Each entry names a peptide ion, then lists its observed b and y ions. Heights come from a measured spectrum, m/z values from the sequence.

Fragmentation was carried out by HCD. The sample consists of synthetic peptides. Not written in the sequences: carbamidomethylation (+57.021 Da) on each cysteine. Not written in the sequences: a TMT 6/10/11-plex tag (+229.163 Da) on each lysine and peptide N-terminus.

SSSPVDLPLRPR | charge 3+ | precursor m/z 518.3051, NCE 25
<peaks>
175.119  1 <y1>
272.172  1 <y2>
319.708  5 <y5 2+>
376.250  100 <y6 2+>
491.266  4 <b3>
638.410  4 <y5>
641.372  1 <b10 2+>
687.387  2 <b5>
689.898  1 <b11 2+>
802.414  51 <b6>
915.498  2 <b7>
</peaks>

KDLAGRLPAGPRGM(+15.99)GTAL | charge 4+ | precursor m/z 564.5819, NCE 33
<peaks>
132.102  41 <y1>
203.139  28 <y2>
294.218  14 <b1 2+>
351.731  100 <b2 2+>
367.238  38 <b6 3+>
404.932  7 <b7 3+>
408.273  12 <b3 2+>
437.283  3 <b8 3+>
443.792  9 <b4 2+>
460.962  5 <b9 3+>
472.302  3 <b5 2+>
479.970  3 <b10 3+>
512.320  3 <b11 3+>
550.353  12 <b6 2+>
651.380  5 <b15 3+>
685.063  17 <b16 3+>
702.455  5 <b2>
708.742  22 <b17 3+>
720.891  5 <y15 2+>
777.433  19 <y16 2+>
1043.530  3 <y11>
</peaks>

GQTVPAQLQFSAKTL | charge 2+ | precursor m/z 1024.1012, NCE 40
<peaks>
287.192  23 <b1>
415.250  54 <b2>
516.298  100 <b3>
590.407  14 <y3>
615.366  51 <b4>
661.445  10 <y4>
712.419  2 <b5>
748.477  12 <y5>
783.456  6 <b6>
895.545  9 <y6>
911.515  9 <b7>
1023.604  6 <y7>
1024.599  5 <b8>
1136.688  3 <y8>
1152.657  2 <b9>
1264.746  1 <y9>
1432.836  7 <y11>
</peaks>

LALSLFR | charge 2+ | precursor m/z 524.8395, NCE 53
<peaks>
175.119  75 <y1>
322.187  9 <y2>
343.254  57 <b1>
414.291  100 <b2>
435.271  4 <y3>
522.303  5 <y4>
527.375  53 <b3>
614.407  41 <b4>
635.388  3 <y5>
706.425  6 <y6>
</peaks>

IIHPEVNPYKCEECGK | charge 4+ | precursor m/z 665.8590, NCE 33
<peaks>
297.168  2 <y3 2+>
297.202  20 <b3 2+>
343.254  14 <b1>
345.729  5 <b4 2+>
376.276  3 <y1>
410.250  100 <b5 2+>
433.297  11 <y2>
456.338  43 <b2>
459.784  31 <b6 2+>
516.806  37 <b7 2+>
543.611  25 <y9 3+>
550.664  2 <b10 3+>
565.332  2 <b8 2+>
581.625  3 <y10 3+>
593.397  71 <b3>
647.022  1 <b12 3+>
684.854  13 <y7 2+>
690.013  19 <y13 3+>
722.370  6 <y4>
766.386  8 <y8 2+>
814.912  63 <y9 2+>
819.493  2 <b5>
851.413  2 <y5>
871.934  25 <y10 2+>
918.561  1 <b6>
921.468  17 <y11 2+>
985.989  3 <y12 2+>
1011.444  4 <y6>
1032.604  3 <b7>
1034.516  3 <y13 2+>
</peaks>

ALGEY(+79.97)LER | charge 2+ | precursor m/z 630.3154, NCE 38
<peaks>
175.119  100 <y1>
301.207  56 <b1>
304.162  9 <y2>
414.291  30 <b2>
417.246  5 <y3>
471.313  11 <b3>
600.355  48 <b4>
660.275  12 <y4>
789.318  2 <y5>
843.385  30 <b5>
846.339  19 <y6>
956.469  10 <b6>
959.423  14 <y7>
1085.512  16 <b7>
</peaks>